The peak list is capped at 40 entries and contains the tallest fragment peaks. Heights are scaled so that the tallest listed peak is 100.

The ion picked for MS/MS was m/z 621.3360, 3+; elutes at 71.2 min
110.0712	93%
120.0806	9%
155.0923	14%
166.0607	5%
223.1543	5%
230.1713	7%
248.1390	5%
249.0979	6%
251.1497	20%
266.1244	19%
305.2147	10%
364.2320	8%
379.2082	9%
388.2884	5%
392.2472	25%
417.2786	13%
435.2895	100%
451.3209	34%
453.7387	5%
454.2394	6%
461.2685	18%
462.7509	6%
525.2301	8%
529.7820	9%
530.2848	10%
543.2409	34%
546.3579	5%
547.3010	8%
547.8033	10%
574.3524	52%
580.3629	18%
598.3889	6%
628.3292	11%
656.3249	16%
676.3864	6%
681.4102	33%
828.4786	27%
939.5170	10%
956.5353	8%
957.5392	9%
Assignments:
y1 451.3209
y2 580.3629
y3 681.4102
y4 828.4786
y5 956.5353
y6++ 547.3010
b1 392.2472
b2 543.2409
b3 656.3249
b5++ 453.7387
y5-NH3 939.5170
b2-H2O 525.2301
a3 628.3292
LH-CO internal 223.1543
LH internal 251.1497
HQ internal 266.1244
LLH internal 364.2320
LHQ internal 379.2082
Imm-H 110.0712
Imm-F 120.0806
whole tag 305.2147
b5++ isotope 454.2394
y6++ isotope 547.8033
y5 isotope 957.5392
Candidate sequences:
1. (+304.21)-SC(+47.98)LLHQFTEK(+304.21): 90%
Modifications: a TMTpro tag on the N-terminus, trioxidation on C2 and a TMTpro tag on K10
Precursor mass error: -2.1 ppm
Matched intensity: 62%
Bond coverage: 9 of 9
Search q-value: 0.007
Observed mass: 1860.986 Da
Residues the ladder does not order: none

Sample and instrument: The biological source of the sample is Homo sapiens. Sample conditions: material: cells. Enzyme used for proteolysis: trypsin. Fragmentation was carried out by HCD.